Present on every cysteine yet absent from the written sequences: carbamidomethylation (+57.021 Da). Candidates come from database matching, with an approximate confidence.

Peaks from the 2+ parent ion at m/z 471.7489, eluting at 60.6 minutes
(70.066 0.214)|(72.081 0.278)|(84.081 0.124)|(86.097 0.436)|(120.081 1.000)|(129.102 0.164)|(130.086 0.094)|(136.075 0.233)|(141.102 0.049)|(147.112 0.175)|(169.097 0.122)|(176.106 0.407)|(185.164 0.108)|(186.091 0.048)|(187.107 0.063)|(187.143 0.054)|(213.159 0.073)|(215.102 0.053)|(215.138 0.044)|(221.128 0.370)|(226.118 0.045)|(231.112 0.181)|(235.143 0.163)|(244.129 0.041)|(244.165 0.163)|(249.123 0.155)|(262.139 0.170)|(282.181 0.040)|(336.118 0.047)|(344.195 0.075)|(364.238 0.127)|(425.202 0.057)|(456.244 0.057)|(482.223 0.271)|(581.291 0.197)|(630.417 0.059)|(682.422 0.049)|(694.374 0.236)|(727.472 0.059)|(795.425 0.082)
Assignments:
- y1 +K, 147.11
- y2 +D, 262.14
- y3 +Y, 425.20
- y4 +G, 482.22
- y5 +V, 581.29
- y6 +L, 694.37
- y7 +T, 795.43
- b2 +FT, 249.12
- y1-H2O, 129.10
- y1-NH3, 130.09
- y2-H2O, 244.13
- b2-H2O, 231.11
- b3-H2O, 344.20
- a2, 221.13
- internal LV-CO, 185.16
- internal TL-CO, 187.14
- internal LV, 213.16
- internal TL, 215.14
- internal GYD, 336.12
- imm. V, 72.08
- imm. K-NH3, 84.08
- imm. L/I, 86.10
- imm. F, 120.08
- imm. Y, 136.08
Possible peptides:
  FTLVGYDK: 0.99
PTMs: none
Molecular formula: C45H67N9O13
Theoretical neutral mass: 941.4858 Da
Intensity explained: 73%
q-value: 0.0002
Organism: Saccharomyces cerevisiae

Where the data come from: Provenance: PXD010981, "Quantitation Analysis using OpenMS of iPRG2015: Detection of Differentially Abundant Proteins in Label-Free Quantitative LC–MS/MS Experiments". Sample source (organism): Saccharomyces cerevisiae. Benchmark study testing how statistical analysis affects the detection of differentially abundant proteins in label-free LC-MS/MS. Four samples with a constant yeast tryptic digest background were spiked with six proteins at different known amounts, and each sample was analysed in three acquisitions. This project holds the OpenMS analysis exported to mzTab. Sample conditions: strain: S288c (ATCC 204508); material: tryptic digest of whole cells with spiked-in protein digests; spike-in mixture: sample 1. Proteolysis: trypsin. Spectra from Q Exactive, fragmentation method HCD.